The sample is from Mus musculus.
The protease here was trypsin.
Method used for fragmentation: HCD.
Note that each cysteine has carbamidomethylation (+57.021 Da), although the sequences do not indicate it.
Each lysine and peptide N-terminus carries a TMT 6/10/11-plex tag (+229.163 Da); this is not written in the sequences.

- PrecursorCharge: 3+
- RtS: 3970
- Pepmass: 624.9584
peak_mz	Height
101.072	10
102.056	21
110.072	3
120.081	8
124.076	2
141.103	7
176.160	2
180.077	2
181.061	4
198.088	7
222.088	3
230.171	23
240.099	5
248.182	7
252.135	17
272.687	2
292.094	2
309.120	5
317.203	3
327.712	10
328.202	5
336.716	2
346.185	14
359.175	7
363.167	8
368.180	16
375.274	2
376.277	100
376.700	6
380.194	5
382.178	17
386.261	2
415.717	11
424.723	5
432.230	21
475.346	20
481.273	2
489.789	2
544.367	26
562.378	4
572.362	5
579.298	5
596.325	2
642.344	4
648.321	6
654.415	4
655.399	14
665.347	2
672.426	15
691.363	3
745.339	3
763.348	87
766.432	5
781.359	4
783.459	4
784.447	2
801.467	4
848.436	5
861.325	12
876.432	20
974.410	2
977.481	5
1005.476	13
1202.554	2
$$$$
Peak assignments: 376.277: y1 +K; 475.346: y2 +V; 642.344: y3 +S(+79.97); 317.203: b1 +S; 432.230: b2 +D; 579.298: b3 +F; 861.325: b5 +S(+79.97)D; 974.410: b6 +L; 544.367: y3-98; 272.687: y3-98^2; 672.426: y4-98; 336.716: y4-98^2; 376.700: y4-18^2; 801.467: y5-98; 648.321: b4-98; 763.348: b5-98; 876.432: b6-98; 1005.476: b7-98; 101.072: Imm-Q; 102.056: Imm-E; 120.081: Imm-F; 230.171: intact tag
Proposed peptides: {"SDFS(+79.97)DLEQS(+79.97)VK": "99%"}
Mods: phosphorylation on S4 and phosphorylation on S9
Precursor error: +9.2 ppm
Backbone bonds with an ion: 8 of 10
Order not shown by the fragments: S4-D5, E7-Q8